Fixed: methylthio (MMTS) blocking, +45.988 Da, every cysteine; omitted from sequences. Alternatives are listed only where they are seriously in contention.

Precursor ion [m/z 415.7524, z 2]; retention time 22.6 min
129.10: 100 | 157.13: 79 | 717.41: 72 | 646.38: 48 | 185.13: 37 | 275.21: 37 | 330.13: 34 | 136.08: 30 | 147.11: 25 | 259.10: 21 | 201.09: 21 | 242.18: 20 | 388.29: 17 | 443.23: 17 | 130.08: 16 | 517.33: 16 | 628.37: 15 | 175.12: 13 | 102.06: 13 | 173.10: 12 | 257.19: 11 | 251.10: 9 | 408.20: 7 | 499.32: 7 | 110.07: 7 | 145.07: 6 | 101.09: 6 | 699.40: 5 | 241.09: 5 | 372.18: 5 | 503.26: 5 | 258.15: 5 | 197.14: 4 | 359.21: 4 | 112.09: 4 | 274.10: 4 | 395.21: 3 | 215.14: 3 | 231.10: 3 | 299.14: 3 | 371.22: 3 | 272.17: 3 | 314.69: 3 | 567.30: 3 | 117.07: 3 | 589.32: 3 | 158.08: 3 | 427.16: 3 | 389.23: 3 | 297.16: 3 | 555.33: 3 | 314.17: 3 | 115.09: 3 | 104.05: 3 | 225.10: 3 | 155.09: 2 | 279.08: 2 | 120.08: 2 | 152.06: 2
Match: LAEEIKK, probability 98%
PTMs: none
Error: -0.8 ppm
What each peak is: y1 at 147.11, y2 at 275.21, y3 at 388.29, y4 at 517.33, y5 at 646.38, y6 at 717.41, y6++ at 359.21, b2 at 185.13, b3 at 314.17, y1-H2O at 129.10, y4-H2O at 499.32, y5-H2O at 628.37, y5-H2O++ at 314.69, y6-H2O at 699.40, a2 at 157.13, int. IK at 242.18, int. AEE at 330.13, int. EEI at 372.18

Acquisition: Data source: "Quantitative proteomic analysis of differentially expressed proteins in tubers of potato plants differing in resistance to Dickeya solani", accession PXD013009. Organism: Solanum tuberosum. Sample details: material: tuber tissue. Protein digestion was performed with trypsin. The instrument used was Q Exactive.